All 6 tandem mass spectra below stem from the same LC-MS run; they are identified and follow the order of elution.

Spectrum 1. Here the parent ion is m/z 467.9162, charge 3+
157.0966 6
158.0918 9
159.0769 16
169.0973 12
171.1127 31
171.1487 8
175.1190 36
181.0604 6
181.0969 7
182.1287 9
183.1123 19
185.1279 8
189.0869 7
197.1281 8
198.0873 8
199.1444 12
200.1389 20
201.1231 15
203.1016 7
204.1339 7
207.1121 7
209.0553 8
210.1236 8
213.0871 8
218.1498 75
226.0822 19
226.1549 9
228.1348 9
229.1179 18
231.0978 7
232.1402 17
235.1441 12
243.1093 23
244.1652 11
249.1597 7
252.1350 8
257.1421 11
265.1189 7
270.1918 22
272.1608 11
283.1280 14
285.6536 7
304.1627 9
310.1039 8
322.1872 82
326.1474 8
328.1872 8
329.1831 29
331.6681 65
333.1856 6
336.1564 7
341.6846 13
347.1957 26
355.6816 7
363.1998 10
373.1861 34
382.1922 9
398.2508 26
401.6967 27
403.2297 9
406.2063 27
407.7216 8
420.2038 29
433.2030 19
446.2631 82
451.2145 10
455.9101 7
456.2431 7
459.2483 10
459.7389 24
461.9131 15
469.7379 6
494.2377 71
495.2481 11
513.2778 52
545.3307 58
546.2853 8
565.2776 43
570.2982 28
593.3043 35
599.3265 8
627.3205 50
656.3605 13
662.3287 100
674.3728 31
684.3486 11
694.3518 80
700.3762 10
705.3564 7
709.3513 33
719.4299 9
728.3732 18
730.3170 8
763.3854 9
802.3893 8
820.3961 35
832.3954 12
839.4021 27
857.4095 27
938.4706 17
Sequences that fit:
- RIQDGGTEVVEAK [very strong]
Molecular formula: C58H100N18O22
Monoisotopic mass: 1400.7260 Da
Precursor mass error: +0.6 ppm
Identified fragments: 218.1498 y2+ | 347.1957 y3+ | 446.2631 y4+ | 545.3307 y5+ | 674.3728 y6+ | 270.1918 b2+ | 398.2508 b3+ | 513.2778 b4+ | 257.1421 b4++ | 570.2982 b5+ | 285.6536 b5++ | 627.3205 b6+ | 728.3732 b7+ | 857.4095 b8+ | 200.1389 y2-H2O+ | 201.1231 y2-NH3+ | 329.1831 y3-H2O+ | 656.3605 y6-H2O+ | 407.7216 y8-H2O++ | 494.2377 y10-NH3++ | 355.6816 b7-H2O++ | 839.4021 b8-H2O+ | 420.2038 b8-H2O++ | 938.4706 b9-H2O+ | 469.7379 b9-H2O++ | 599.3265 a6+ | 700.3762 a7+ | 461.9131 prec-H2O+++ | 328.1872 int EVV

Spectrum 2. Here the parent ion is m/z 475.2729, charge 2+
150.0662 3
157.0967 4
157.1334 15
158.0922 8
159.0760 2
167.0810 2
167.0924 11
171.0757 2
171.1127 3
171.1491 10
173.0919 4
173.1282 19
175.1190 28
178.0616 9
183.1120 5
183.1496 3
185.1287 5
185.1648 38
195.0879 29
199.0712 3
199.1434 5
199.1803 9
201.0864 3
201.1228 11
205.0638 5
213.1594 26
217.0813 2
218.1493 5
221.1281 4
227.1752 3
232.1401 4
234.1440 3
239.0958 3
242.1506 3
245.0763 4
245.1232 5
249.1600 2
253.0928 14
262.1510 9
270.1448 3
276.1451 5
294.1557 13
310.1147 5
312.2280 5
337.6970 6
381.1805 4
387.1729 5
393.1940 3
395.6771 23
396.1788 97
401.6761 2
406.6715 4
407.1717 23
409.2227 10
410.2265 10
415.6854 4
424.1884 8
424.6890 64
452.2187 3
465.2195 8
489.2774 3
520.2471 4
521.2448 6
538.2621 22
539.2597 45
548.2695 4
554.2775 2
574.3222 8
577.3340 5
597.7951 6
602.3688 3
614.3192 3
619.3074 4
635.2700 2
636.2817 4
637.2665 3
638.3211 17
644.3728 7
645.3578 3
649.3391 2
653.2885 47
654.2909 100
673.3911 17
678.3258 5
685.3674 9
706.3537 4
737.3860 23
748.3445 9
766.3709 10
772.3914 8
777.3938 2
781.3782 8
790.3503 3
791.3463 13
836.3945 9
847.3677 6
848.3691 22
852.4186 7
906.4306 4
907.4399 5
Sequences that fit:
- LVVVSAM[Oxidation]SK [very strong]
Molecular formula: C41H76N10O13S
Monoisotopic mass: 948.5314 Da
Precursor mass error: -0.2 ppm
Identified fragments: 234.1440 y2+ | 381.1805 y3+ | 452.2187 y4+ | 638.3211 y6+ | 737.3860 y7+ | 213.1594 b2+ | 312.2280 b3+ | 521.2448 y5-H2O+ | 574.3222 y6-CH4SO+ | 673.3911 y7-CH4SO+ | 185.1648 a2+

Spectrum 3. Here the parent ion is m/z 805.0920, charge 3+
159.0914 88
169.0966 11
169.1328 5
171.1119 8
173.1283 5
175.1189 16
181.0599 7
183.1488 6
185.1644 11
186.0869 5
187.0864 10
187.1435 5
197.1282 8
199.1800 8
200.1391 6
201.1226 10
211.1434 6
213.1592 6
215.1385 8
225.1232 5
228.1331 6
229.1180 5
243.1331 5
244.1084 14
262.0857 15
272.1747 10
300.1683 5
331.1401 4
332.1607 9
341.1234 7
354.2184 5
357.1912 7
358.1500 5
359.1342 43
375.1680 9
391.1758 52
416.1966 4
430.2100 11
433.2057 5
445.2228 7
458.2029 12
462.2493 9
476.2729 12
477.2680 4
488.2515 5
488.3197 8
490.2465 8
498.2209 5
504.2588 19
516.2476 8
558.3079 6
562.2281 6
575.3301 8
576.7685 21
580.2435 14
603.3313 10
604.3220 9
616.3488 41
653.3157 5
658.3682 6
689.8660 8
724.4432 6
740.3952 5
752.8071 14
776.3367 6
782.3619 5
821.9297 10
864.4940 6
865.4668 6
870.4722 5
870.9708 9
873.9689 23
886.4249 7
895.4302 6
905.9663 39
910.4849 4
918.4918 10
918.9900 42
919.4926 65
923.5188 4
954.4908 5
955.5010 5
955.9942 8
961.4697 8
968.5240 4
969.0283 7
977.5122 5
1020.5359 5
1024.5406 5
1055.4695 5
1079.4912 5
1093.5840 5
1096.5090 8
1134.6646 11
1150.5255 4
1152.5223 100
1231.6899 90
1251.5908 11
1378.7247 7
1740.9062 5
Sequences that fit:
- FGWIVPAYTM[Oxidation]PPNAQHVTVLR [strong]
Molecular formula: C113H169N29O28S
Monoisotopic mass: 2412.2413 Da
Precursor mass error: +5.3 ppm
Identified fragments: 175.1189 y1+ | 488.3197 y4+ | 724.4432 y6+ | 1231.6899 y11+ | 616.3488 y11++ | 1378.7247 y12+ | 689.8660 y12++ | 740.3952 y13++ | 821.9297 y14++ | 905.9663 y16++ | 955.5010 y17++ | 391.1758 b3+ | 504.2588 b4+ | 603.3313 b5+ | 873.9689 y16-CH4SO++ | 187.0864 b2-H2O+ | 575.3301 a5+ | 332.1607 int PAY | 357.1912 int GWI | 433.2057 int PAYT | 580.2435 int PAYTM[Oxidation] | 159.0914 immonium W | 955.9942 y17++ 13C

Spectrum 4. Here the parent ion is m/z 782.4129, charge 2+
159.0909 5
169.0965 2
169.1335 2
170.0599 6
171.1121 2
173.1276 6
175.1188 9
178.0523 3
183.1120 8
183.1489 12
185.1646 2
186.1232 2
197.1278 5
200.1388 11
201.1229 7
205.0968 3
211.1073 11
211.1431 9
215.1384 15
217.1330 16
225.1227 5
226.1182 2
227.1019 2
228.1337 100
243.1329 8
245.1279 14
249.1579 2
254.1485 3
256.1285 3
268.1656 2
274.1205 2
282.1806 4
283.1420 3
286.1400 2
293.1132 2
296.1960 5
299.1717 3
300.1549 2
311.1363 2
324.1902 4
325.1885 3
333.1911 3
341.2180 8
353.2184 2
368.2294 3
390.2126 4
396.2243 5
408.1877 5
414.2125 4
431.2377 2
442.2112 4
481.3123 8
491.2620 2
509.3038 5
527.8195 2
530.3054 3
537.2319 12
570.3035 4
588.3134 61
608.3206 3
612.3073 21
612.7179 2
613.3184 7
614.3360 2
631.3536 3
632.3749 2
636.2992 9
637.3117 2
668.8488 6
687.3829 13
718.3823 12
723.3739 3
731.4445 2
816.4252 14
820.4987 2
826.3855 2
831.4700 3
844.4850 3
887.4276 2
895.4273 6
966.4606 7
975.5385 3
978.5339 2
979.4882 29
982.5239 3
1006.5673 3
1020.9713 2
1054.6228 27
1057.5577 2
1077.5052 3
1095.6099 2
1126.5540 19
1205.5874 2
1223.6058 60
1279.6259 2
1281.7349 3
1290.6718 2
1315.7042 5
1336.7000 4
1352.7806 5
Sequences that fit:
- LNLPFYEVPTGWK [very strong]
Molecular formula: C77H110N16O19
Monoisotopic mass: 1562.8133 Da
Precursor mass error: -1.3 ppm
Identified fragments: 333.1911 y2+ | 390.2126 y3+ | 491.2620 y4+ | 588.3134 y5+ | 687.3829 y6+ | 816.4252 y7+ | 979.4882 y8+ | 1126.5540 y9+ | 1223.6058 y10+ | 612.3073 y10++ | 1336.7000 y11+ | 668.8488 y11++ | 228.1337 b2+ | 341.2180 b3+ | 570.3035 y5-H2O+ | 1205.5874 y10-H2O+ | 211.1073 b2-NH3+ | 324.1902 b3-NH3+ | 200.1388 a2+ | 169.1335 int VP-CO | 183.1489 int LP-CO | 197.1278 int VP | 211.1431 int LP | 217.1330 int PF-CO | 245.1279 int PF | 256.1285 int PTG | 283.1420 int FY-CO | 293.1132 int YE | 311.1363 int FY | 325.1885 int NLP | 442.2112 int PTGW | 537.2319 int PFYE | 636.2992 int PFYEV | 159.0909 immonium W

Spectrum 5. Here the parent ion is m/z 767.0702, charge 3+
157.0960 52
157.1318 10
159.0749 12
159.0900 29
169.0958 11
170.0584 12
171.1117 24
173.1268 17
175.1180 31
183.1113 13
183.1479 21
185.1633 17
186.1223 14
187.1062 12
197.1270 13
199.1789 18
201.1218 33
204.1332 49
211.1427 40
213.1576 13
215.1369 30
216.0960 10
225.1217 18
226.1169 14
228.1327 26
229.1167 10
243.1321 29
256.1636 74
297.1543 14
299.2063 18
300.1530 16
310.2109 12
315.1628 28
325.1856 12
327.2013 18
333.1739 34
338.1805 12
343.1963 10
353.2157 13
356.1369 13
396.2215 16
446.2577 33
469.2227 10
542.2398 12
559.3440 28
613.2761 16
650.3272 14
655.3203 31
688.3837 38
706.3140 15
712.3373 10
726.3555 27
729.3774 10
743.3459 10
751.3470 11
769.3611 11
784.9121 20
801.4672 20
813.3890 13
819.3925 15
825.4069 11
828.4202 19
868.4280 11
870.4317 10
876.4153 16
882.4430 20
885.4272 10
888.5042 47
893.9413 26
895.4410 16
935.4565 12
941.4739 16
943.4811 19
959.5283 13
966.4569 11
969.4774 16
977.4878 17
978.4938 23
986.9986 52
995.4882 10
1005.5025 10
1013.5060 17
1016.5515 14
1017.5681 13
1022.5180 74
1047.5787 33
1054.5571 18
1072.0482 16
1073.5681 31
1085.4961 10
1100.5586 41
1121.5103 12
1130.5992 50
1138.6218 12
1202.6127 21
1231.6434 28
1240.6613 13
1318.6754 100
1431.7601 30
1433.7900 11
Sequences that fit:
- VGVASVMSHISTGGGASLELLEGK [very strong]
Molecular formula: C98H167N27O34S
Monoisotopic mass: 2298.1889 Da
Precursor mass error: -0.1 ppm
Identified fragments: 204.1332 y2+ | 333.1739 y3+ | 446.2577 y4+ | 559.3440 y5+ | 688.3837 y6+ | 801.4672 y7+ | 888.5042 y8+ | 959.5283 y9+ | 1016.5515 y10+ | 1073.5681 y11+ | 1130.5992 y12+ | 1231.6434 y13+ | 1318.6754 y14+ | 1431.7601 y15+ | 784.9121 y16++ | 828.4202 y17++ | 893.9413 y18++ | 943.4811 y19++ | 986.9986 y20++ | 1022.5180 y21++ | 1072.0482 y22++ | 1100.5586 y23++ | 157.0960 b2+ | 256.1636 b3+ | 327.2013 b4+ | 868.4280 b9+ | 186.1223 y2-H2O+ | 187.1062 y2-NH3+ | 315.1628 y3-H2O+ | 885.4272 y18-NH3++ | 978.4938 y20-NH3++ | 1013.5060 y21-H2O++ | 396.2215 b5-H2O+ | 299.2063 a4+ | 159.0749 int AS | 171.1117 int VA | 173.1268 int IS-CO | 183.1113 int IS-H2O | 201.1218 int IS | 215.1369 int LE-CO | 216.0960 int TGG | 225.1217 int LE-H2O | 228.1327 int GVA | 243.1321 int LE | 300.1530 int LEG | 338.1805 int SHI | 356.1369 int MSH | 469.2227 int MSHI

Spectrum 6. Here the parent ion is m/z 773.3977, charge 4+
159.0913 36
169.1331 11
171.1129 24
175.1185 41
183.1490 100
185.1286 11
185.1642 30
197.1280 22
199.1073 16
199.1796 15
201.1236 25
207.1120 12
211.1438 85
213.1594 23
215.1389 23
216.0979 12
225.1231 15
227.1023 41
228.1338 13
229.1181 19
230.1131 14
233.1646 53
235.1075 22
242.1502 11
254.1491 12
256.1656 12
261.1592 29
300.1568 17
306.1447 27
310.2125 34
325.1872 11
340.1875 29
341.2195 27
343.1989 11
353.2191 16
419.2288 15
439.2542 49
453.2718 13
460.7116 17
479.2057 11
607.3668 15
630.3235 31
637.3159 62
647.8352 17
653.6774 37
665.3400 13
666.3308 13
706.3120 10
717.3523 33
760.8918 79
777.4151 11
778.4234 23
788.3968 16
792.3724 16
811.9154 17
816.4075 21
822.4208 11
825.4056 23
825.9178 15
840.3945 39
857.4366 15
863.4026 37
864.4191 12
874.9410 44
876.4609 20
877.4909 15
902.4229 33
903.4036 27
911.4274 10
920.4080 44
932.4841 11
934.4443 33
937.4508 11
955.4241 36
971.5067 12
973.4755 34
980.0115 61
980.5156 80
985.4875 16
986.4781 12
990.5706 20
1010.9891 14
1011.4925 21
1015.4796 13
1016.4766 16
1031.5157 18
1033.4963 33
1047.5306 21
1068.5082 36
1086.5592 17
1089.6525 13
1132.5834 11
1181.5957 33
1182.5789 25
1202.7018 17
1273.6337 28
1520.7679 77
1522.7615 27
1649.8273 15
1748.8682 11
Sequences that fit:
- YAAISQDNGLVPIVEPEILLDGEHNIDR [very strong]
Molecular formula: C136H216N36O46
Monoisotopic mass: 3089.5669 Da
Precursor mass error: -1.7 ppm
Identified fragments: 175.1185 y1+ | 840.3945 y7+ | 955.4241 y8+ | 1068.5082 y9+ | 1181.5957 y10+ | 647.8352 y11++ | 1520.7679 y13+ | 760.8918 y13++ | 1649.8273 y14+ | 825.4056 y14++ | 1748.8682 y15+ | 874.9410 y15++ | 980.0115 y17++ | 653.6774 y17+++ | 235.1075 b2+ | 306.1447 b3+ | 419.2288 b4+ | 863.4026 b8+ | 920.4080 b9+ | 1033.4963 b10+ | 816.4075 y14-H2O++ | 971.5067 y17-NH3++ | 1015.4796 b10-H2O+ | 1016.4766 b10-NH3+ | 207.1120 a2+ | 256.1656 int AAI | 310.2125 int LVP | 340.1875 int PEI | 343.1989 int AAIS | 439.2542 int PIVE | 453.2718 int PEIL | 980.5156 y17++ 13C

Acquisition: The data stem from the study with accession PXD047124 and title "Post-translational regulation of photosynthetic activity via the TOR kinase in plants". The specimen is from Nicotiana benthamiana. Sample details: material: leaf; treatment: biotin labelling; time: 2 h; extract: streptavidin enrichment of biotinylated proteins. Proteolysis was carried out with trypsin. Note that the data were acquired on Q Exactive with HCD fragmentation.